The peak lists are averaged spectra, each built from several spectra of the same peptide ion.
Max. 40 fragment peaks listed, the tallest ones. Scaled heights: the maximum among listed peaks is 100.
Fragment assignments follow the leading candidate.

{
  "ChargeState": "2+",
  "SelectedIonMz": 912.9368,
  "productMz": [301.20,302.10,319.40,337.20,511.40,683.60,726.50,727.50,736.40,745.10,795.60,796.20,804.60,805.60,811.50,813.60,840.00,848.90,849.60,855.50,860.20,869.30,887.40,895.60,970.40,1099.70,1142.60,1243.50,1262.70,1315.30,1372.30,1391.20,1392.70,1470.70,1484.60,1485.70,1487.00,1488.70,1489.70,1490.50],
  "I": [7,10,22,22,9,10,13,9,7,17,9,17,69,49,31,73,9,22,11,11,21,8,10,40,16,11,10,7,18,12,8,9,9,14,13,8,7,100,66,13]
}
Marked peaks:
* 511.40 = y5
* 683.60 = y7 +TA
* 970.40 = y9 +TW
* 1099.70 = y10 +E
* 1262.70 = y11 +Y
* 1488.70 = y13 +PE
* 745.10 = y13++
* 813.60 = y14++ +H
* 337.20 = b3 +AQH
* 726.50 = b6 +PEY
* 855.50 = b7 +E
* 1142.60 = b9 +TW
* 1243.50 = b10 +T
* 1484.60 = b13 +AGI
* 811.50 = b14++ +H
* 840.00 = b15++ +G
* 1470.70 = y13-H2O
* 804.60 = y14-H2O++
* 319.40 = b3-H2O
* 1485.70 = b13 isotope
* 1489.70 = y13 isotope
Hits:
- AQHPEYETWTAGIHGK (99%)
Theoretical neutral mass: 1823.8591 Da
Bond coverage: 11 of 15
Species: Escherichia coli
Residues whose order the peaks leave open: A1-Q2, P4-E5, T8-W9, G12-I13

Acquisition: The analysed material came from Escherichia coli. Dissociation method: CID. The fragment scans are low resolution (about ±0.5 m/z).